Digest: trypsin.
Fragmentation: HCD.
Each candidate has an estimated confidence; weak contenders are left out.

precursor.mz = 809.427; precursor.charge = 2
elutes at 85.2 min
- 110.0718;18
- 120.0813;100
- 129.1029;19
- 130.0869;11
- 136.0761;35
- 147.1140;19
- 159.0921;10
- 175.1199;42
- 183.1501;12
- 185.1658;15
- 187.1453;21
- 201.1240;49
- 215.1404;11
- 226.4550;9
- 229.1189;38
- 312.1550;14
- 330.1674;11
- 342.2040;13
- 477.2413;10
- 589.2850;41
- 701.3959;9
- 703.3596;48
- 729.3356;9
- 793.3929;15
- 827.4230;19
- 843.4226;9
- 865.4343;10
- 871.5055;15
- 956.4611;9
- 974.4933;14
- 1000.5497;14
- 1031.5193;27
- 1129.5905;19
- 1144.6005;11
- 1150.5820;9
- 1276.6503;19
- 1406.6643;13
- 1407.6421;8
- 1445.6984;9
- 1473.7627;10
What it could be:
1) DLLFEEGLENVIAR (prob. 0.99)
Modified residues: none; Calculated monoisotopic mass: 1616.8410 Da; Share of listed intensity explained: 40%; Bond coverage: 7 of 13; Neutral mass: 1616.839 Da; Order taken from the database: D1-L2, G7-L8, E9-A13
Assignments:
120.0813 → imm. F
175.1199 → y1
201.1240 → a2
229.1189 → b2
342.2040 → b3
701.3959 → y6
871.5055 → y8
1000.5497 → y9
1129.5905 → y10
1276.6503 → y11